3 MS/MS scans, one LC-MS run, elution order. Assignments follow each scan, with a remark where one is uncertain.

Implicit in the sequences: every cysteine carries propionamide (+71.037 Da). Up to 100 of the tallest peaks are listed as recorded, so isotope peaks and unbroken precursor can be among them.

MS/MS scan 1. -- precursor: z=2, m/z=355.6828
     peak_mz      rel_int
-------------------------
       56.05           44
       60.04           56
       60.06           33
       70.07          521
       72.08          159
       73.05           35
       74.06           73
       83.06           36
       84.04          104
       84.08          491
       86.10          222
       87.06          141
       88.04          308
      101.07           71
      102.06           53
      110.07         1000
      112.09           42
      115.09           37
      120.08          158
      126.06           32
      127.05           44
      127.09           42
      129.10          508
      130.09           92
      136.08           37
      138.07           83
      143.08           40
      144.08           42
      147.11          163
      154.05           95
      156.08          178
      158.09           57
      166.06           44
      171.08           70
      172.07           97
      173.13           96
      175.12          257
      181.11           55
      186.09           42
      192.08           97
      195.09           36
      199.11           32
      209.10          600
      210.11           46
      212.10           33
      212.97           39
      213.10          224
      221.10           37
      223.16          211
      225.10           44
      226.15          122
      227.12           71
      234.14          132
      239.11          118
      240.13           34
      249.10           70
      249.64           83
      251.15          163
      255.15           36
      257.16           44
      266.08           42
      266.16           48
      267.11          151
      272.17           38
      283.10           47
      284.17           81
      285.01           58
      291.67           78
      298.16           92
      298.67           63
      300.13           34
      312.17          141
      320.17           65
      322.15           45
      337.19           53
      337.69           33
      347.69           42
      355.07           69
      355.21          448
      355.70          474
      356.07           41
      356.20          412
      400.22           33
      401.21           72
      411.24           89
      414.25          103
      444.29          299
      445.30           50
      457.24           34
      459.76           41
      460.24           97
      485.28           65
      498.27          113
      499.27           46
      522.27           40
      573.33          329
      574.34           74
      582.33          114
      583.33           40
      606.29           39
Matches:
#1 NGQVVGH [about even]
Peak identities: 110.07 is immonium H | 213.10 is y2+ | 156.08 is y1+ | 72.08 is immonium V | 312.17 is y3+ | 87.06 is a1+ | 498.27 is b5+ | 84.04 is immonium Q-NH3 | 172.07 is b2+ | 411.24 is y4+ | 138.07 is y1-H2O+ | 101.07 is immonium Q | 283.10 is b3-NH3+ | 499.27 is b5+ 13C | 144.08 is a2+ | 522.27 is y5-NH3+ | 195.09 is y2-H2O+ | 300.13 is b3+

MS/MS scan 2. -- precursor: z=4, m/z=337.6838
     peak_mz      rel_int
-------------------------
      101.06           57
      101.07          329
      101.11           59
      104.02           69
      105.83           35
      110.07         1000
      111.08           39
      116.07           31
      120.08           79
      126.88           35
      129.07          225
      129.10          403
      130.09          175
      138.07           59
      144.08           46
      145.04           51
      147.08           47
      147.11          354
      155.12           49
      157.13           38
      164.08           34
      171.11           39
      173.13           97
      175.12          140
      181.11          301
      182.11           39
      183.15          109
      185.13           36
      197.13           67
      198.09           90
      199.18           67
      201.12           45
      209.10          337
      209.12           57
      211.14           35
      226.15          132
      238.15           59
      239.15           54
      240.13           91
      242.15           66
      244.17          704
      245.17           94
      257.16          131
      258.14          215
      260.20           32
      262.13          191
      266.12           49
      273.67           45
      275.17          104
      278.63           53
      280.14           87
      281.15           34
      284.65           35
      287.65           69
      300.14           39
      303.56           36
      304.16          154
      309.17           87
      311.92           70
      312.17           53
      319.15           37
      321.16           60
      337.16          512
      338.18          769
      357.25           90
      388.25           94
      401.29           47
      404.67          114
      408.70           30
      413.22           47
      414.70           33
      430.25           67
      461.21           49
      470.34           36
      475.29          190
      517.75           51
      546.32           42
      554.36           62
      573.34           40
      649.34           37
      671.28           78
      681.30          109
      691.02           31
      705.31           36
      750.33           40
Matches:
#1 QELSLTEASLQK at M+1 [highly likely]
Mods: none; Calculated monoisotopic mass: 1345.7089 Da; Species: Bos taurus
Peak identities: 129.10 is y1-H2O+ | 147.11 is y1+ | 101.07 is a1+ | 258.14 is y2-NH3+ | 475.29 is y4+ | 130.09 is y1-NH3+ | 257.16 is y2-H2O+ | 275.17 is y2+ | 388.25 is y3+ | 101.11 is immonium K | 238.15 is y4++ | 273.67 is y5++ | 546.32 is y5+

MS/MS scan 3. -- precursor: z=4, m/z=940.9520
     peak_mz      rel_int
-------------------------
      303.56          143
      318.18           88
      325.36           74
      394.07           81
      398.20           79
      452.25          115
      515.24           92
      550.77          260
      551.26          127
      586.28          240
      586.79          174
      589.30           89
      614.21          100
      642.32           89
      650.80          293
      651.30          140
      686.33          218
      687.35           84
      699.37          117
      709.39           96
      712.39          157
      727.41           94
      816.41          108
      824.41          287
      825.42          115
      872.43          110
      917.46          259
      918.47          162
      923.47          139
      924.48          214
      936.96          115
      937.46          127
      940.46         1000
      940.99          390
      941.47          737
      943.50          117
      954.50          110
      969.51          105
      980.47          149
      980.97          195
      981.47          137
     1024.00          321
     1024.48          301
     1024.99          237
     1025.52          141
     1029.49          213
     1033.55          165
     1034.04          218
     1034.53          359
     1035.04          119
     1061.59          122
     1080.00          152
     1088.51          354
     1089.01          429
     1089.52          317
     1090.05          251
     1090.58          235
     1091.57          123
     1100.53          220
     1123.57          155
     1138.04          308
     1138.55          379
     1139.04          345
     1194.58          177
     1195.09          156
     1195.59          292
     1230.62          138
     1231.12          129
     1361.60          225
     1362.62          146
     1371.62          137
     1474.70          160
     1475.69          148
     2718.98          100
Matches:
#1 TGPAASTLSDGAAAEALVESSEVAVIGFFKDMESDSAK at M+2 [highly likely]
Mods: none; Calculated monoisotopic mass: 3757.7880 Da; Species: Bos taurus
Peak identities: 1089.01 is y20++ 13C | 1138.55 is y21++ 13C | 1088.51 is y20++ | 1024.00 is y19++ | 1089.52 is y20++ 13C2 | 1138.04 is y21++ | 1195.59 is y22++ 13C2 | 586.28 is b7+ | 1361.60 is y12+ | 1100.53 is b13+ | 1029.49 is b12+ | 980.97 is y18++ 13C | 1194.58 is y22++ | 1474.70 is y13+ | 1195.09 is y22++ 13C | 1080.00 is y20-NH3++ | 980.47 is y18++ | 1475.69 is y13+ 13C | 981.47 is y18++ 13C2 | 1371.62 is b16+ | 937.46 is y17++ 13C | 699.37 is b8+ | 936.96 is y17++ | 872.43 is y16++ | 318.18 is internal-IGF | 398.20 is b5+

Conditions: The sample was sourced from Bos taurus. Sample details: strain: German Holstein; material: kidney cortex and medulla; medium: total mixed ration, 15% crude protein. Cleaved with trypsin. Acquired on Q Exactive HF.